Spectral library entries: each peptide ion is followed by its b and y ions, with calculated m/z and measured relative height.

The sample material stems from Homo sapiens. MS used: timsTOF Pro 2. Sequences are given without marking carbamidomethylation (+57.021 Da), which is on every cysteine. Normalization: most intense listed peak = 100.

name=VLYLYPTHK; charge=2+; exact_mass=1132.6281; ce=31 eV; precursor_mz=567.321
质荷比,相对强度,归属
376.223,73,b3
385.219,83,y3
482.272,100,y4
489.307,75,b4
645.336,59,y5
758.420,80,y6
921.483,97,y7
1034.567,46,y8

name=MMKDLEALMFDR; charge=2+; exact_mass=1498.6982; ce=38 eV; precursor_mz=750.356
质荷比,相对强度,归属
506.210,84,b4
568.255,35,y4
619.294,76,b5
681.339,94,y5
748.337,82,b6
752.376,35,y6
819.374,86,b7
881.419,100,y7
932.458,100,b8
994.503,91,y8
1063.498,44,b9
1109.530,73,y9
1237.625,8,y10
1325.594,74,b11
1368.665,63,y11

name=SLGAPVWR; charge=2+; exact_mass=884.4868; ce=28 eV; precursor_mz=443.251
质荷比,相对强度,归属
258.145,44,b3
329.182,35,b4
361.198,24,y2
557.319,85,y4
628.357,30,y5
685.378,100,y6

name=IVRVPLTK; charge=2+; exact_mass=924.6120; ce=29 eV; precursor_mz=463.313
质荷比,相对强度,归属
458.297,27,y4
468.329,100,b4
678.466,96,b6
713.467,73,y6
779.514,70,b7

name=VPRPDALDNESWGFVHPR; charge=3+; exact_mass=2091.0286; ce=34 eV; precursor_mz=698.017
质荷比,相对强度,归属
272.172,43,y2
328.187,77,y5++
409.231,58,y3
449.738,100,y7++
489.754,82,b9++
493.254,87,y8++
508.299,89,y4
554.275,91,b10++
557.775,100,y9++
565.309,12,b5
597.791,77,b11++
636.346,63,b6
655.367,75,y5
690.831,65,b12++
712.389,40,y6
749.430,34,b7
792.876,64,b14++
864.457,80,b8
898.468,78,y7
910.939,80,b16++
948.461,15,y16++
978.500,24,b9
985.500,70,y8
1107.543,44,b10
1114.543,77,y9
1194.575,34,b11
1228.586,58,y10
1380.654,38,b12

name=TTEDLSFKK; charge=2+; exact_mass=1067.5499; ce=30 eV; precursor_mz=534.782
质荷比,相对强度,归属
422.276,51,y3
447.172,69,b4
509.308,68,y4
622.392,30,y5
647.288,50,b6
737.419,84,y6
866.462,100,y7
967.509,40,y8

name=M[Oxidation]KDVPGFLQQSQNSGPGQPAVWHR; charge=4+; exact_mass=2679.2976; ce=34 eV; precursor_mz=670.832
质荷比,相对强度,归属
490.233,48,b4
524.278,100,y9++
580.792,83,b10++
624.308,96,b11++
668.363,52,y5
717.355,63,y13++
760.871,63,y14++
765.415,46,y6
791.376,82,b7
817.386,73,b15++
824.901,83,y15++
893.474,33,y7
1047.517,17,y19++
1489.710,26,b13

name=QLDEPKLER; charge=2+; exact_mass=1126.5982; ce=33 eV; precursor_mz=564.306
质荷比,相对强度,归属
304.162,40,y2
357.177,27,b3
417.246,60,y3
486.219,33,b4
545.341,38,y4
642.393,81,y5
771.436,28,y6
886.463,100,y7
953.494,12,b8
999.547,32,y8

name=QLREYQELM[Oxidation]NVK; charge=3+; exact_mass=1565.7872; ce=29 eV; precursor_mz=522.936
质荷比,相对强度,归属
360.224,49,y3
375.197,81,y6++
507.260,55,y4
604.292,24,b9++
620.344,56,y5
663.330,100,y10++
690.357,53,b5
719.872,90,y11++
749.386,75,y6
818.416,13,b6
877.445,39,y7

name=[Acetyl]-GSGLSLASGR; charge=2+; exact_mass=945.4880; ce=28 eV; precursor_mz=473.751
质荷比,相对强度,归属
357.177,33,b4
390.210,80,y4
444.209,59,b5
557.293,24,b6
590.326,100,y6
760.431,24,y8
772.384,37,b9
847.463,53,y9

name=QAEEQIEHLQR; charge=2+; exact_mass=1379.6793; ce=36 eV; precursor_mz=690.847
质荷比,相对强度,归属
303.178,71,y2
416.262,100,y3
458.188,57,b4
553.320,63,y4
682.363,26,y5
795.447,27,y6
828.373,30,b7
923.506,57,y7
965.432,28,b8
1052.548,74,y8
1078.516,37,b9
1181.591,49,y9
1206.575,47,b10

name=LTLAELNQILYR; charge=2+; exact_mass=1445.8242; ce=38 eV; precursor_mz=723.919
质荷比,相对强度,归属
328.223,34,b3
338.182,26,y2
399.260,40,b4
451.266,30,y3
528.303,53,b5
564.350,29,y4
692.409,34,y5
806.452,39,y6
883.488,25,b8
919.536,100,y7
996.572,25,b9
1048.579,69,y8
1109.656,12,b10
1119.616,14,y9
1232.700,39,y10
1272.720,24,b11
1333.747,15,y11

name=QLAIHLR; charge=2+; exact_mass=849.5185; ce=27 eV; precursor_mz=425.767
质荷比,相对强度,归属
288.203,44,y2
313.187,40,b3
425.262,56,y3
426.271,83,b4
538.346,67,y4
563.330,32,b5
609.383,100,y5
676.414,9,b6
722.467,83,y6

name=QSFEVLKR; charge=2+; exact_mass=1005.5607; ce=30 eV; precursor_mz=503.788
质荷比,相对强度,归属
303.214,93,y2
416.298,100,y3
492.209,72,b4
515.366,82,y4
644.409,84,y5
791.477,45,y6
878.509,51,y7